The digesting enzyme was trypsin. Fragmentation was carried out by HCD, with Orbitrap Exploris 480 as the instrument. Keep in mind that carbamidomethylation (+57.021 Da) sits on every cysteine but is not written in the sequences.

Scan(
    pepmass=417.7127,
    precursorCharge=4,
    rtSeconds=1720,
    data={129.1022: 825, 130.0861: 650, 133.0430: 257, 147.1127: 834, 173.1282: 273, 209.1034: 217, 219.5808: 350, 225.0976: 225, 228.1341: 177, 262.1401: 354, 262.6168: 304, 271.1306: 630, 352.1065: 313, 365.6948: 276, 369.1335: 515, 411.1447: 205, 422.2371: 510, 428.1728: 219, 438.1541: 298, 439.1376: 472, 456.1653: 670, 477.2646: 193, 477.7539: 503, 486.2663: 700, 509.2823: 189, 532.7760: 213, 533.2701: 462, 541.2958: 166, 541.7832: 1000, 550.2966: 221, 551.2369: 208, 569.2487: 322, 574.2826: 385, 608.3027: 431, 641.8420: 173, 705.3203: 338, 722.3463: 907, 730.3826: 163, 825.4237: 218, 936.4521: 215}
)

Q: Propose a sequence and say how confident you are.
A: CAHSLQQIRPSQDK [firm]

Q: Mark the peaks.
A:
mz,ion
147.1127,y1
262.1401,y2
574.2826,y5
730.3826,y6
365.6948,y6^2+
422.2371,y7^2+
486.2663,y8^2+
550.2966,y9^2+
369.1335,b3
456.1653,b4
569.2487,b5
129.1022,y1-H2O
130.0861,y1-NH3
477.2646,y8-H2O^2+
477.7539,y8-NH3^2+
541.2958,y9-H2O^2+
541.7832,y9-NH3^2+
641.8420,y11-NH3^2+
438.1541,b4-H2O
219.5808,b4-H2O^2+
551.2369,b5-H2O
133.0430,a1
428.1728,a4
209.1034,internal-AH
225.0976,internal-HS

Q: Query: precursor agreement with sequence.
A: The m/z calculates to 417.7125, so the error is +0.5 ppm.

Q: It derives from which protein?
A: Proline-, glutamic acid- and leucine-rich protein 1-like isoform X1 (LOC113497688, A0A7E5VXV9), residues 87 to 100.